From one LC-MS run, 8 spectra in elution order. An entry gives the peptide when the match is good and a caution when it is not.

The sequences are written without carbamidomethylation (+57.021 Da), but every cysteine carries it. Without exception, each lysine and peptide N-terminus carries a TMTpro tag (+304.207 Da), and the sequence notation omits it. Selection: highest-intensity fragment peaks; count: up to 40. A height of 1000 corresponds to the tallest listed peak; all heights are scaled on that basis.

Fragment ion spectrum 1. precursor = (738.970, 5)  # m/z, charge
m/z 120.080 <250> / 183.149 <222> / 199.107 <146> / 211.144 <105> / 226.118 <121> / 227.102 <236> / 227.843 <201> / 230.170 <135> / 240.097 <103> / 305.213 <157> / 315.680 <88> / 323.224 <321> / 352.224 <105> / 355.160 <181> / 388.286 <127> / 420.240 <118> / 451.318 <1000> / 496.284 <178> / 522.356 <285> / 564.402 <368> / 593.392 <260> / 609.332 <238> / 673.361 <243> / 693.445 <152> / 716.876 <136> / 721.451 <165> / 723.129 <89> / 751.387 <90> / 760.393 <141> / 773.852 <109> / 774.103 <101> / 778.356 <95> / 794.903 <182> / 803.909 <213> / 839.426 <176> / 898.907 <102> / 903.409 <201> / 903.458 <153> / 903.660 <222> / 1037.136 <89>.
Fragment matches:
- 451.318: y1 +K
- 522.356: y2 +A
- 593.392: y3 +A
- 721.451: y4 +Q
- 496.284: b6++
- 609.332: b8++ +PE
- 673.361: b9++ +Q
- 716.876: b10++ +S
- 760.393: b11++ +S
- 803.909: b12++ +S
- 839.426: b13++ +A
- 903.458: b14++ +Q
- 751.387: b11-H2O++
- 794.903: b12-H2O++
- 199.107: int. PE-CO
- 227.102: int. PE
- 355.160: int. PEQ
- 120.080: immonium F
- 305.213: tag ion
Proposed peptides:
1) ARPSQFPEQSSSAQQN[+0.9840]GS[+79.9663]VSDISPVQAAK (confidence 0.65)
2) ARPSQFPEQSSSAQQNGSVSDIS[+79.9663]PVQAAK selected as M+1 (confidence 0.15)

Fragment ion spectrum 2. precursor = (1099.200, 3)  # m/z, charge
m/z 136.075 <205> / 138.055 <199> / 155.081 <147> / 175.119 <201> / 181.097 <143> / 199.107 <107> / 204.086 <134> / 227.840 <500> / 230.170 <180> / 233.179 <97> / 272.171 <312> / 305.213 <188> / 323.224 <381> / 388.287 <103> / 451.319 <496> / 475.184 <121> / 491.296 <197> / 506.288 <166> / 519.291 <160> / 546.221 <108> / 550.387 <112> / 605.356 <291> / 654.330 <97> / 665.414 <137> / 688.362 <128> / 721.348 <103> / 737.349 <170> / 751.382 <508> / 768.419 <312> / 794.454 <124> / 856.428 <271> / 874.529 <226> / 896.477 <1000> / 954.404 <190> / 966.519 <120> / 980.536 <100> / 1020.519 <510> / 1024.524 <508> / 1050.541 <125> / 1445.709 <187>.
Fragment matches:
- 175.119: y1 +R
- 654.330: y6
- 751.382: y7 +P
- 1020.519: y10 +PTA
- 506.288: b2 +SN
- 605.356: b3 +V
- 768.419: b4 +Y
- 896.477: b5 +Q
- 1445.709: y15-H3PO4
- 475.184: int. PTEM[+15.9949]
- 546.221: int. PTEM[+15.9949]A
- 136.075: immonium Y
- 305.213: tag ion
Proposed peptides:
1) SNVYQPTEM[+15.9949]AVVLN[+0.9840]GGT[+79.9663]IPTAPPSHTGR (confidence 0.90)
Molecular formula: C133[13C]7H225N36[15N]2O49PS
Calculated monoisotopic mass: 3294.5916 Da
Taxon: Homo sapiens

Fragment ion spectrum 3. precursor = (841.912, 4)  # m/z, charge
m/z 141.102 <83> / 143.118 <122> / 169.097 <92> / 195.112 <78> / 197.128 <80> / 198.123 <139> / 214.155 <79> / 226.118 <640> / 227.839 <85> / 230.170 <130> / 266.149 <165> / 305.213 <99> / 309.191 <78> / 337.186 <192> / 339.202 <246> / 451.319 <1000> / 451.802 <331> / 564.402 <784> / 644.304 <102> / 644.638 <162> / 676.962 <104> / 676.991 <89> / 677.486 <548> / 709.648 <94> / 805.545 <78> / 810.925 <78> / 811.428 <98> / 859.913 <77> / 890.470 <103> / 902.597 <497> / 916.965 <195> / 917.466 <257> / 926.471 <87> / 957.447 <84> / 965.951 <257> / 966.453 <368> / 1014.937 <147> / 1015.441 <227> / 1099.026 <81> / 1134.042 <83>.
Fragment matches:
- 451.319: y1 +K
- 564.402: y2 +I
- 677.486: y3 +L
- 805.545: y4 +Q
- 902.597: y5 +P
- 451.802: y5++
- 859.913: b9-H3PO4++
- 1014.937: b11-H3PO4++
- 141.102: int. PA-CO
- 169.097: int. PA
- 195.112: int. PP
- 198.123: int. PQ-CO
- 226.118: int. PQ
- 266.149: int. PPA
- 337.186: int. PPAA
- 339.202: int. PQL
- 305.213: tag ion
- 1015.441: b11-H3PO4++ 13C
Proposed peptides:
1) KRESES[+79.9663]ES[+79.9663]DET[+79.9663]PPAAPQLIK (confidence 0.35)
2) KRES[+79.9663]ES[+79.9663]ESDET[+79.9663]PPAAPQLIK (confidence 0.25)
3) KRES[+79.9663]ESES[+79.9663]DET[+79.9663]PPAAPQLIK (confidence 0.25)
The peaks do not settle the modification site.
Taxon: Homo sapiens

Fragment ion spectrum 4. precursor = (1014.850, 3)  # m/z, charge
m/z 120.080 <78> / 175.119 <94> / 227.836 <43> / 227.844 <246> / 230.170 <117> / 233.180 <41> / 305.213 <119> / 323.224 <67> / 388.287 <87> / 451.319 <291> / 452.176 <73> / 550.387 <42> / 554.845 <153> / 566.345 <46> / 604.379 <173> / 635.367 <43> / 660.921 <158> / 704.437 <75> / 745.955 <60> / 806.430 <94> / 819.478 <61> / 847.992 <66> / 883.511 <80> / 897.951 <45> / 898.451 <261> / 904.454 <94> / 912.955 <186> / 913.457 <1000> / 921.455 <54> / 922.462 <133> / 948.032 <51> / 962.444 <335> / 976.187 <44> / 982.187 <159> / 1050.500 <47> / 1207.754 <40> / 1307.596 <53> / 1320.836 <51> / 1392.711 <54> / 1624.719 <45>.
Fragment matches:
- 451.319: y1 +K
- 566.345: y2 +D
- 554.845: b4++
- 1207.754: b5 +V
- 604.379: b5++
- 1320.836: b6 +L
- 660.921: b6++
- 704.437: b7++ +S
- 819.478: b9++ +TE
- 847.992: b10++ +G
- 883.511: b11++ +A
- 948.032: b12++ +E
- 635.367: y3-H3PO4
- 806.430: y5-H3PO4
- 921.455: y6-H3PO4
- 1050.500: y7-H3PO4
- 1307.596: y10-H3PO4
- 1624.719: y13-H3PO4
- 745.955: b8-H2O++
- 982.187: precursor-H3PO4+++
- 305.213: tag ion
Proposed peptides:
1) KLEEVLSTEGAEEN[+0.9840]GNS[+79.9663]DK (confidence 0.90)
Molecular formula: C107[13C]21H212N25[15N]6O50P
Calculated monoisotopic mass: 3041.5264 Da
Taxon: Homo sapiens

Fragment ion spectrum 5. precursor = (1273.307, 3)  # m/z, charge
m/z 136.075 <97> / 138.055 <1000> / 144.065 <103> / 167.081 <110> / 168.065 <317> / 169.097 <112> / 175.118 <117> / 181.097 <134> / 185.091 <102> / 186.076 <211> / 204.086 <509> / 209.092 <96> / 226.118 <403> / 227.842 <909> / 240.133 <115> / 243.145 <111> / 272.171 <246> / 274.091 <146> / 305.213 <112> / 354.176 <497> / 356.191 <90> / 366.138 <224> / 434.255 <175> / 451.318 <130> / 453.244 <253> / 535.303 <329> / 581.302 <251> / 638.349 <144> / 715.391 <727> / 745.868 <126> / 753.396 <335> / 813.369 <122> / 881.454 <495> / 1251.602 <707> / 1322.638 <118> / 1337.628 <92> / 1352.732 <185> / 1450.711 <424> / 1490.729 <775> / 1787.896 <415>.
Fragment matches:
- 175.118: y1 +R
- 272.171: y2 +P
- 753.396: y6
- 881.454: y7 +Q
- 1251.602: y11
- 1322.638: y12 +A
- 1490.729: y14 +PA
- 745.868: y14++
- 1787.896: y17 +PSL
- 434.255: b1 +Q[+0.9840]
- 813.369: b4 +T[+79.9663]PT
- 1337.628: b9
- 1450.711: b10 +L
- 715.391: b4-H3PO4
- 1352.732: b10-H3PO4
- 167.081: int. PS-H2O
- 169.097: int. PA
- 185.091: int. PS
- 226.118: int. PQ
- 240.133: int. PAA
- 354.176: int. PQQ
- 356.191: int. QQV
- 453.244: int. PQQV
- 581.302: int. PQQVQ
- 638.349: int. PPTTQL
- 305.213: tag ion
Proposed peptides:
1) Q[+0.9840]T[+79.9663]PTPPTTQLPQQVQPSLPAAPSADQPQQQPR (confidence 0.90)
Molecular formula: C156[13C]7H263N44[15N]2O57P
Calculated monoisotopic mass: 3816.9008 Da
Taxon: Homo sapiens

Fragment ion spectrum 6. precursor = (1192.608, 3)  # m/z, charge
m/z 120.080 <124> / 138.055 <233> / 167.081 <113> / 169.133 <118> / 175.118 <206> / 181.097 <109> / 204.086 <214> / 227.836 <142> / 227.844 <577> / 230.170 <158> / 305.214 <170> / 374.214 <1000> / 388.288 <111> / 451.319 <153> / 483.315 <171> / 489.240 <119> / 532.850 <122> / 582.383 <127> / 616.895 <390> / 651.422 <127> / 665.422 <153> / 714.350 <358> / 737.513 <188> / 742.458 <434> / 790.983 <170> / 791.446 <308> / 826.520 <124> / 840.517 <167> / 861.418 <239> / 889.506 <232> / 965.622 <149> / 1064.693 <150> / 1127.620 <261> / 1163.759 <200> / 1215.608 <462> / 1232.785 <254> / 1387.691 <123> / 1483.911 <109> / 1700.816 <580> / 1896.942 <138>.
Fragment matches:
- 175.118: y1 +R
- 374.214: y4 +GAA
- 489.240: y5 +N[+0.9840]
- 714.350: y7 +PQ
- 861.418: y8 +F
- 737.513: b1 +K
- 965.622: b3 +VE
- 483.315: b3++
- 1064.693: b4 +V
- 532.850: b4++
- 1163.759: b5 +V
- 582.383: b5++
- 1232.785: b6-H2O
- 616.895: b6-H2O++
- 665.422: b7-H2O++
- 791.446: b9-H2O++
- 889.506: b11-H2O++
- 120.080: immonium F
- 305.214: tag ion
Proposed peptides:
1) KVEVVSPAT[+79.9663]PVPSETAPAS[+79.9663]VFPQN[+0.9840]GAAR (confidence 0.85)
Molecular formula: C140[13C]14H251N35[15N]4O53P2
Calculated monoisotopic mass: 3574.7971 Da
Taxon: Homo sapiens

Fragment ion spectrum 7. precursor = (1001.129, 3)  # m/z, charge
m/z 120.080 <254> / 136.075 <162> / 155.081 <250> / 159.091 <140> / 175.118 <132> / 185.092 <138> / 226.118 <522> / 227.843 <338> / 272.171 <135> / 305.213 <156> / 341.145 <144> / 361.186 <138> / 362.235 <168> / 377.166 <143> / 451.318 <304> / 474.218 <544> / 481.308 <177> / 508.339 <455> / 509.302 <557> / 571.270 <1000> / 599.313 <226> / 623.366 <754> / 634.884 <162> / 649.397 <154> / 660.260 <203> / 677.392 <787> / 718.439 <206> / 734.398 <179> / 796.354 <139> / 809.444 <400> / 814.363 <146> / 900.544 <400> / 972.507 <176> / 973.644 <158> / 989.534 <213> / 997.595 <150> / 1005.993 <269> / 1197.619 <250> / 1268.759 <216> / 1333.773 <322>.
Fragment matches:
- 451.318: y1 +K
- 508.339: y2 +G
- 623.366: y3 +N[+0.9840]
- 809.444: y4 +W
- 972.507: y5 +Y
- 1197.619: y8 +PGA
- 599.313: y8++
- 362.235: b1 +G
- 509.302: b2 +F
- 677.392: b4 +PA
- 989.534: b7 +PSQ
- 481.308: a2
- 649.397: a4
- 155.081: int. PG
- 185.092: int. PS
- 226.118: int. PGA
- 120.080: immonium F
- 136.075: immonium Y
- 159.091: immonium W
- 305.213: tag ion
Proposed peptides:
1) GFPAPSQSST[+79.9663]SDEEPGAYWN[+0.9840]GK (confidence 0.75)

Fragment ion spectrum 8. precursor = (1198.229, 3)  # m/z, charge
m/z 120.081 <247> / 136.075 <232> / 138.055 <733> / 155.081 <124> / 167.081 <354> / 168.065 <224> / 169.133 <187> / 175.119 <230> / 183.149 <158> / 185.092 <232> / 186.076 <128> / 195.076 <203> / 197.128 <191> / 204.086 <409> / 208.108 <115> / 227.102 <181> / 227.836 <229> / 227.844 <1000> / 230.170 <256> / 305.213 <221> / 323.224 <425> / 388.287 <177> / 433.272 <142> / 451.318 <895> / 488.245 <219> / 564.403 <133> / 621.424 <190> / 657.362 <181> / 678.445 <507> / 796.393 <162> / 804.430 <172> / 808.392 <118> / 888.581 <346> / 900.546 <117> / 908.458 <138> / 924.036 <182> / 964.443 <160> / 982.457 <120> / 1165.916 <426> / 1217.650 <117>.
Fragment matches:
- 451.318: y1 +K
- 564.403: y2 +I
- 621.424: y3 +G
- 678.445: y4 +G
- 888.581: y6 +PL
- 808.392: b4
- 982.457: b6 +SS
- 964.443: b6-H2O
- 120.081: immonium F
- 305.213: tag ion
Proposed peptides:
1) M[+15.9949]QNNSSPSIS[+79.9663]PNTSFTSDGSPS[+79.9663]PLGGIK selected as M+1 (confidence 0.20)
2) M[+15.9949]QNNSSPSISPNTSFTSDGS[+79.9663]PS[+79.9663]PLGGIK selected as M+1 (confidence 0.10)
3) M[+15.9949]QNNSSPSIS[+79.9663]PNTSFTSDGS[+79.9663]PSPLGGIK selected as M+1 (confidence 0.10)
4) M[+15.9949]QNNSSPS[+79.9663]ISPNTSFTSDGSPS[+79.9663]PLGGIK selected as M+1 (confidence 0.05)
The peaks do not settle the modification site.

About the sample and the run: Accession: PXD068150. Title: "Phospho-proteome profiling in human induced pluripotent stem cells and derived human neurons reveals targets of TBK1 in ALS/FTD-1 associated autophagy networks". Organism of origin: Homo sapiens. Conditions of this sample: method: TMTpro 18-plex, Orbitrap HCD MS2. The peptides come from proteins digested with trypsin. The peptide ions were fragmented by HCD.